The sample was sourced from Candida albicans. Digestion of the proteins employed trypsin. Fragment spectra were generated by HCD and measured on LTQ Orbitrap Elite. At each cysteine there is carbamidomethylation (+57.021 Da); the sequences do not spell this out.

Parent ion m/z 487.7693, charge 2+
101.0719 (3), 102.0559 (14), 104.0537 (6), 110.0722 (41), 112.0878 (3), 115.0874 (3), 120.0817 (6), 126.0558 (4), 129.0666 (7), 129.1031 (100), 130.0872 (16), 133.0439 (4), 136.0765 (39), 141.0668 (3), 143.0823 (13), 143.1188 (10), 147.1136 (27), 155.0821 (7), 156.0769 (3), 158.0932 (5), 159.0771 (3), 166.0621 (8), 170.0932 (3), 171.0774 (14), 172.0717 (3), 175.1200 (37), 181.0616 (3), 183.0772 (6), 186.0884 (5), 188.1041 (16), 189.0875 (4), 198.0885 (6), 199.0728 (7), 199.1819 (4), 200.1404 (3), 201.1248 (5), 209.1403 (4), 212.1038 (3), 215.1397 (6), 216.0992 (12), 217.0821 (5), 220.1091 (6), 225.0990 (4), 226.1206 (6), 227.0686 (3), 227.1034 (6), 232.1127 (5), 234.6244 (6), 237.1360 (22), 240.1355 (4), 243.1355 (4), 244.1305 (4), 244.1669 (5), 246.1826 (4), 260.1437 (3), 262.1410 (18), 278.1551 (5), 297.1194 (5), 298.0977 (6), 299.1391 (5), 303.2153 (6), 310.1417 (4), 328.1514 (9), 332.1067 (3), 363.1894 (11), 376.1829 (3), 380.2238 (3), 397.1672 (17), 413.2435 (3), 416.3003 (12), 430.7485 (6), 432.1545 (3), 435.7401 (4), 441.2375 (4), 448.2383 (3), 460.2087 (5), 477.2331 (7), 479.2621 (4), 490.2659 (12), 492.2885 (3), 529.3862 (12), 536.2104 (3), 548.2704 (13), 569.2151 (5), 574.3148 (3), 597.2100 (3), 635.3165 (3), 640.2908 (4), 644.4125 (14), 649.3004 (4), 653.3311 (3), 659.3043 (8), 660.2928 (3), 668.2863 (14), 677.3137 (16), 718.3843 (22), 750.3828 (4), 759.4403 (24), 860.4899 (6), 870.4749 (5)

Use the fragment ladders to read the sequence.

Converting the precursor at m/z 487.7693 (2+) to neutral mass gives 973.524 Da.

y series read C-terminus first; origin at water plus a proton (19.018):
y1 175.1200: +156.1022 = R
y2 303.2153: +128.0953 = K
y3 416.3003: +113.0850 = L/I
y4 529.3862: +113.0859 = L/I
y5 644.4125: +115.0263 = D
y6 759.4403: +115.0278 = D
y7 860.4899: +101.0496 = T
Gap from the last y ion to MH+: 114.04 = N

matched_peptide = NTDDILKR; calculated_mass = 973.519 Da. The mass differences alone cannot distinguish L from I.

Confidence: very high, 99%
Ions assigned:
175.1200 y1
303.2153 y2
416.3003 y3
529.3862 y4
644.4125 y5
759.4403 y6
380.2238 y6++
860.4899 y7
430.7485 y7++
216.0992 b2
158.0932 y1-NH3
198.0885 b2-H2O
199.0728 b2-NH3
188.1041 a2
112.0878 imm. R-NH3
Apparently also in the isolation window: VHCVDGIEANTDK/3 at m/z 486.56, with y1 147.1136, b2 237.1360, y2 262.1410, y3 363.1894, b3 397.1672, y4 477.2331, y5 548.2704, b6 668.2863, y6 677.3137